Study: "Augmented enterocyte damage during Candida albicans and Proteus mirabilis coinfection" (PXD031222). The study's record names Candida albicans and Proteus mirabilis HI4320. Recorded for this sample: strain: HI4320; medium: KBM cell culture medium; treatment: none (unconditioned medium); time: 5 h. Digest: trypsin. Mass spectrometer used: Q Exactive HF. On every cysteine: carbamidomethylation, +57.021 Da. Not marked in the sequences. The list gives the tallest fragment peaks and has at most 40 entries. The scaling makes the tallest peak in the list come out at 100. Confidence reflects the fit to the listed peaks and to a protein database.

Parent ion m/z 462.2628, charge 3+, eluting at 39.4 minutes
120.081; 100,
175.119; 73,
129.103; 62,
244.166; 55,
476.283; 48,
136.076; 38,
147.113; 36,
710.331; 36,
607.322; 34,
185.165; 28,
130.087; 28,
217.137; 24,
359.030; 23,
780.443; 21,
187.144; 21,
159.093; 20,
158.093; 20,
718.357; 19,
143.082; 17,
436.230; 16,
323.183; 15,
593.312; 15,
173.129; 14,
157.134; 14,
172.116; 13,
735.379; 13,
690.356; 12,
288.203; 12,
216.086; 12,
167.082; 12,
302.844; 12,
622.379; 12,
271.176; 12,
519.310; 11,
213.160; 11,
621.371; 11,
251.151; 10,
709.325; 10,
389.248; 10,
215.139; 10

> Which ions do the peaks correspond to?
158.093 y1-NH3
175.119 y1
271.176 y2-NH3
288.203 y2
323.183 b3
389.248 y3
476.283 y4
607.322 y5
718.357 y6-NH3
735.379 y6

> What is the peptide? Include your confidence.
KGHLTLQMSTLR 99%

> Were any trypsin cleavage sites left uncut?
1 left uncut: after K1.

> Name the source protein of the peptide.
Phenylalanine--tRNA ligase alpha subunit (pheS, B4ETL0, Proteus mirabilis), residues 35 to 46.